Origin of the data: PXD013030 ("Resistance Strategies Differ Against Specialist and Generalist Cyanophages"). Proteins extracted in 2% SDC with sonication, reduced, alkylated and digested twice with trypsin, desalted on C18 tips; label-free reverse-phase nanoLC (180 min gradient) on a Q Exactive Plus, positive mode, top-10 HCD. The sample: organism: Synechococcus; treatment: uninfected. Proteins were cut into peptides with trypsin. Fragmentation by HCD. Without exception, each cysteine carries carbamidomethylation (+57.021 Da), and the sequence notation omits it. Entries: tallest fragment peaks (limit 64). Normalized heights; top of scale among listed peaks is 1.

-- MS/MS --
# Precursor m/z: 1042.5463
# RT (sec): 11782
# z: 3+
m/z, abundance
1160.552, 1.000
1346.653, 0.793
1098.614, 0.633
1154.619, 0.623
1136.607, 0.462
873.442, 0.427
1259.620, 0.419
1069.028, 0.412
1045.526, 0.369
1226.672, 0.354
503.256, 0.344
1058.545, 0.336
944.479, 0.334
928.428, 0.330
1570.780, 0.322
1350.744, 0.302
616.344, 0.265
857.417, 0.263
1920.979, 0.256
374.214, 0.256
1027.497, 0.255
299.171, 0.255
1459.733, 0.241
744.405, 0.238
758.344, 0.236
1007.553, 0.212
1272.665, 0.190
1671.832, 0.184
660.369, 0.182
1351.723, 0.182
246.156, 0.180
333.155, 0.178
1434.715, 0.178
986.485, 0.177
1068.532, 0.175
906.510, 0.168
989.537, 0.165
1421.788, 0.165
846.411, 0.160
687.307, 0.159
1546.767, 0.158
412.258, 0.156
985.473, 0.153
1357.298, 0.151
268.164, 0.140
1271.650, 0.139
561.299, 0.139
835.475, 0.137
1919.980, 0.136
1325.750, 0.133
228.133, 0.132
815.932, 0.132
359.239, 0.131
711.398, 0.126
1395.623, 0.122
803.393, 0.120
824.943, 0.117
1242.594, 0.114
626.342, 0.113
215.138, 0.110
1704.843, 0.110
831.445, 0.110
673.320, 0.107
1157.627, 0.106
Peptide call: LIEAGHTIATFPVAGTSLSVDTAEQLEQAR
ID confidence: 0.99
Mods: none; Chemical formula: C136H221N37O47; Monoisotopic mass: 3124.6041 Da; Error: +4.2 ppm; Intensity explained: 53%; Bond coverage: 20 of 29; Observed mass: 3124.617 Da
Labelled peaks: 215.138: internal-TI, 228.133: internal-VAG, 246.156: y2, 268.164: internal-PVA, 374.214: y3, 503.256: y4, 616.344: y5, 626.342: b12^2, 711.398: b14^2, 744.405: y6, 824.943: b17-H2O^2, 835.475: b8, 873.442: y7, 906.510: b9, 944.479: y8, 989.537: b10-H2O, 1007.553: b10, 1045.526: y9, 1136.607: b11-H2O, 1154.619: b11, 1160.552: y10, 1242.594: y11-NH3, 1259.620: y11, 1346.653: y12, 1350.744: b13, 1421.788: b14, 1459.733: y13, 1546.767: y14, 1704.843: y16